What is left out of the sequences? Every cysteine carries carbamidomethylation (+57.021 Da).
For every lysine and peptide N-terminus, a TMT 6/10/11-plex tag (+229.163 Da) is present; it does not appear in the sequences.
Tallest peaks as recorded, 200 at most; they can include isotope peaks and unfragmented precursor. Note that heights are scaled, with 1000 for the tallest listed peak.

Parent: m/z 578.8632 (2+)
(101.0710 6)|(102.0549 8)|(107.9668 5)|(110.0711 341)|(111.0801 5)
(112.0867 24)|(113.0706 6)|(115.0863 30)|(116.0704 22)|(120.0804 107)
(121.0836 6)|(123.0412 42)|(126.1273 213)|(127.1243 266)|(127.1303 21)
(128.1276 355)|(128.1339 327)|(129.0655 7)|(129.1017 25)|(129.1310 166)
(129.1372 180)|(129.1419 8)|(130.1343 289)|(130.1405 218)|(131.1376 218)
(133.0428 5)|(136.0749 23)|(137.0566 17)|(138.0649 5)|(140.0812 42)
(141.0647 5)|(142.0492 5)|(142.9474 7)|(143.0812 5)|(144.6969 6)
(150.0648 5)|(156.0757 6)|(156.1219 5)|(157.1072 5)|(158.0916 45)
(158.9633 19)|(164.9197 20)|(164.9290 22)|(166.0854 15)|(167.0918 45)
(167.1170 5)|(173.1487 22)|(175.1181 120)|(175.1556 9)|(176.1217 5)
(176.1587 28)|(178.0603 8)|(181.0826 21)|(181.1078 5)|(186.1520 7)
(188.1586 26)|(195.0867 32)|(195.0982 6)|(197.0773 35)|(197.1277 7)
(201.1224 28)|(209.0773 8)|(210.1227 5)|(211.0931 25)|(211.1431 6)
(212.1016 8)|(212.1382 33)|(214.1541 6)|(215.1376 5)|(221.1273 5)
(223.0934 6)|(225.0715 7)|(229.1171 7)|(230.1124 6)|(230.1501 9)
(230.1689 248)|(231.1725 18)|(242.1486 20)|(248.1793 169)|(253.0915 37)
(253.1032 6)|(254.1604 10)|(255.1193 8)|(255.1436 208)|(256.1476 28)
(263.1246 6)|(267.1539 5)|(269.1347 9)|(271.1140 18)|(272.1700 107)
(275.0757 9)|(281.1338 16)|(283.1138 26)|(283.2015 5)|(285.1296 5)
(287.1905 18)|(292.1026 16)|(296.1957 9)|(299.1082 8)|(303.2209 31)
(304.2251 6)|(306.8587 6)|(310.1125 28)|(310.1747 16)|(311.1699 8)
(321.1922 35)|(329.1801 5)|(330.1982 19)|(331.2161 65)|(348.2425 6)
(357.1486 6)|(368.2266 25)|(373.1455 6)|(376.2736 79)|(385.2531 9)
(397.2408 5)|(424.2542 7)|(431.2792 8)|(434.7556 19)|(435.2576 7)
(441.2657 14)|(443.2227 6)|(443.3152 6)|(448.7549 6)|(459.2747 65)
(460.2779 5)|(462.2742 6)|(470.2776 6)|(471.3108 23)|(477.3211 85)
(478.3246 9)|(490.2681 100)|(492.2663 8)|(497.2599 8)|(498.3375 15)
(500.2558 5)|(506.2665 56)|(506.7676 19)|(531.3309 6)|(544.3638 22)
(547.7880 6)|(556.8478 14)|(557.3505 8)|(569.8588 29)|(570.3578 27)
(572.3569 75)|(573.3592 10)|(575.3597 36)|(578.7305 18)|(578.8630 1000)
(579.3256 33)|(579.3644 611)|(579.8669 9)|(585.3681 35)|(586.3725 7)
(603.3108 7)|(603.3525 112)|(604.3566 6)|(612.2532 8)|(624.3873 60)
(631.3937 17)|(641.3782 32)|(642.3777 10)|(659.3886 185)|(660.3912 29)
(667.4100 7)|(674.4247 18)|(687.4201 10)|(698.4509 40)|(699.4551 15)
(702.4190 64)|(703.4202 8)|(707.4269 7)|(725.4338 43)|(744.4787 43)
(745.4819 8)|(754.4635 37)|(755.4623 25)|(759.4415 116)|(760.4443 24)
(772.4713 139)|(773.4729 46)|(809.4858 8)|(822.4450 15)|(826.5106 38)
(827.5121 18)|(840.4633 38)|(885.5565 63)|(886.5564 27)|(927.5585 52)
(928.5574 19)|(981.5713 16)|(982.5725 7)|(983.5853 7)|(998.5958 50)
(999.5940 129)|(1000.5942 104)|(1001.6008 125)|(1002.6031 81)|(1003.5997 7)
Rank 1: TQLSLLPR, 99%
Mods: only the fixed ones; Elemental formula: C49[13C]4H94N13[15N]O14; Share of listed intensity explained: 63%; Bond coverage: 7 of 7; Taxon: Mus musculus; Residues the ladder does not order: none
Annotated peaks: 101.0710 is imm(Q), 112.0867 is imm(R-17), 126.1273 is reporter, 127.1243 is reporter, 127.1303 is reporter, 128.1276 is reporter, 128.1339 is reporter, 129.1310 is reporter, 129.1372 is reporter, 129.1419 is reporter, 130.1343 is reporter, 130.1405 is reporter, 131.1376 is reporter, 157.1072 is y1-18, 158.0916 is y1-17, 175.1181 is y1, 176.1217 is y1 13C, 230.1689 is whole tag, 231.1725 is whole tag 13C, 254.1604 is y2-18, 255.1436 is y2-17, 256.1476 is y2-17 13C, 272.1700 is y2, 303.2209 is a1, 304.2251 is a1 13C, 311.1699 is QLS-18 internal, 329.1801 is QLS internal, 331.2161 is b1, 368.2266 is y3-17, 385.2531 is y3, 431.2792 is a2, 441.2657 is b2-18, 459.2747 is b2, 460.2779 is b2 13C, 498.3375 is y4, 544.3638 is a3, 569.8588 is p-18(2+), 570.3578 is p-18(2+) 13C, 572.3569 is b3, 573.3592 is b3 13C, 578.8630 is p(2+), 579.3644 is p(2+) 13C, 579.8669 is p(2+) 13C2, 585.3681 is y5, 586.3725 is y5 13C, 631.3937 is a4, 641.3782 is b4-18, 642.3777 is b4-18 13C, 659.3886 is b4, 660.3912 is b4 13C, 698.4509 is y6, 699.4551 is y6 13C, 744.4787 is a5, 745.4819 is a5 13C, 754.4635 is b5-18, 755.4623 is b5-18 13C, 772.4713 is b5, 773.4729 is b5 13C, 809.4858 is y7-17, 826.5106 is y7, 827.5121 is y7 13C, 885.5565 is b6, 886.5564 is b6 13C

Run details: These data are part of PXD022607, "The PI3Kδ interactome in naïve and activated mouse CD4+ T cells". Taxonomy: Mus musculus. Sample details: material: CD4+ T cell blasts; extract: streptavidin affinity purification; mixed: p110δ-AviTag vs control pull-down, unstimulated vs TCR-stimulated. Enzyme: trypsin. These are HCD spectra acquired on Q Exactive Plus.